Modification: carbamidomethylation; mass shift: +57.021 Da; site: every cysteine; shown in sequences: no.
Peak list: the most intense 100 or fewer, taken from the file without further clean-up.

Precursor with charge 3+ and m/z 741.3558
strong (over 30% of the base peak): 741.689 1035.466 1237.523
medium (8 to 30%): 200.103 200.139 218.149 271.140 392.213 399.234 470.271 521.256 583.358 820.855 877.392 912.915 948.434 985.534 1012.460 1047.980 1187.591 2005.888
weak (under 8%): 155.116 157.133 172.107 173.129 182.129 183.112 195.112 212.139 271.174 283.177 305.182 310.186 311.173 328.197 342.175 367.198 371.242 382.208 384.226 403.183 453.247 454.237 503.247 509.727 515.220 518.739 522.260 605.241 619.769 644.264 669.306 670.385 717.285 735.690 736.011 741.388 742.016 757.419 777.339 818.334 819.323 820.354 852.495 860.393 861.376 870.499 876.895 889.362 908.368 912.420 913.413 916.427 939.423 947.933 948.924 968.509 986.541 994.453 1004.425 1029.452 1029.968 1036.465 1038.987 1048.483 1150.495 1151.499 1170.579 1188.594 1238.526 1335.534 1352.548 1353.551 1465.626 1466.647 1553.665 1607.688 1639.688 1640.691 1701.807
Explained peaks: [(218.149, "y2"), (305.182, "y3"), (392.213, "y4"), (521.256, "y5"), (1035.466, "y9"), (1150.495, "y10"), (1237.523, "y11"), (1352.548, "y12"), (1465.626, "y13"), (1639.688, "y15"), (820.354, "y15++"), (876.895, "y16++"), (912.420, "y17++"), (947.933, "y18++"), (200.139, "b2"), (328.197, "b3"), (399.234, "b4"), (470.271, "b5"), (583.358, "b6"), (670.385, "b7"), (757.419, "b8"), (870.499, "b9"), (985.534, "b10"), (1187.591, "b12"), (1701.807, "b16"), (503.247, "y5-H2O"), (509.727, "y9-NH3++"), (1335.534, "y12-NH3"), (939.423, "y18-NH3++"), (2005.888, "y19-NH3"), (182.129, "b2-H2O"), (183.112, "b2-NH3"), (310.186, "b3-H2O"), (311.173, "b3-NH3"), (382.208, "b4-NH3"), (453.247, "b5-NH3"), (283.177, "b6-H2O++"), (852.495, "b9-H2O"), (968.509, "b10-NH3"), (994.453, "b19-NH3++"), (1029.968, "b20-NH3++"), (371.242, "a4"), (172.107, "int(AQ-CO)"), (200.103, "int(AQ)"), (271.140, "int(AQA)"), (342.175, "int(AQAA)"), (384.226, "int(QAAL)"), (403.183, "int(SSLD)"), (515.220, "int(N[+0.9840]NRE)"), (522.260, "y5 13C"), (986.541, "b10 13C"), (1036.465, "y9 13C"), (1151.499, "y10 13C"), (1188.594, "b12 13C"), (1238.526, "y11 13C"), (1353.551, "y12 13C"), (1640.691, "y15 13C")]
Possible peptides:
#1 KAQAALSSLDSN[+0.9840]NREDESSAK [98%]
Modifications: deamidation on N12; Theoretical neutral mass: 2221.0458 Da; Mass error: -0.1 ppm; Matched intensity: 65%; Cleavages seen: 15 of 20; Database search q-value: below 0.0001; Organism: Sordaria macrospora; Neutral mass: 2221.046 Da; Order not fixed by the main ion series: K1-A2, N13-D16, A20-K21

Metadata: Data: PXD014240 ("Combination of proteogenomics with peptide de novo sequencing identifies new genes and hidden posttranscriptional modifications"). Sample organism: Sordaria macrospora. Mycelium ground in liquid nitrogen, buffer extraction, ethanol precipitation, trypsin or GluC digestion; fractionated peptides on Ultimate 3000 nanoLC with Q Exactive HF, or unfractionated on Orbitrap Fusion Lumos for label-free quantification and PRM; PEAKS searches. Proteolysis was carried out with trypsin.